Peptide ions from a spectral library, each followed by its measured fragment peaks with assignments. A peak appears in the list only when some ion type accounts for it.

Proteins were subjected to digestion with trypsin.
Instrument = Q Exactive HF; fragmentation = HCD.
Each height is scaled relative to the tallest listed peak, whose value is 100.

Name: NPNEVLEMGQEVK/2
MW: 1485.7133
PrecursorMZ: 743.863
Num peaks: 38
129.102 8 y1-H2O
130.086 6 y1-NH3
147.112 12 y1
184.108 15 a2
186.087 12 GQ internal
194.093 6 b2-H2O
195.077 19 b2-NH3
212.103 40 b2
243.134 7 LE internal
244.093 20 NE internal
246.181 18 y2
308.137 7 b3-H2O
309.118 25 b3-NH3
315.130 8 GQE internal
326.144 9 b3
341.146 27 PNE internal
342.203 5 EVL internal
343.161 7 NEV internal
357.216 9 y3-H2O
375.225 6 y3
438.161 33 b4-NH3
440.211 9 PNEV internal
446.172 6 EMGQ internal
455.186 30 b4
526.260 5 a5
537.235 9 b5-NH3
554.258 9 b5
560.304 36 y5
686.841 6 y12++
691.344 52 y6
802.377 17 y7-H2O
820.387 59 y7
933.473 100 y8
1032.539 50 y9
1143.572 13 y10-H2O
1161.579 38 y10
1258.598 9 y11-NH3
1275.630 16 y11
Conf.: secure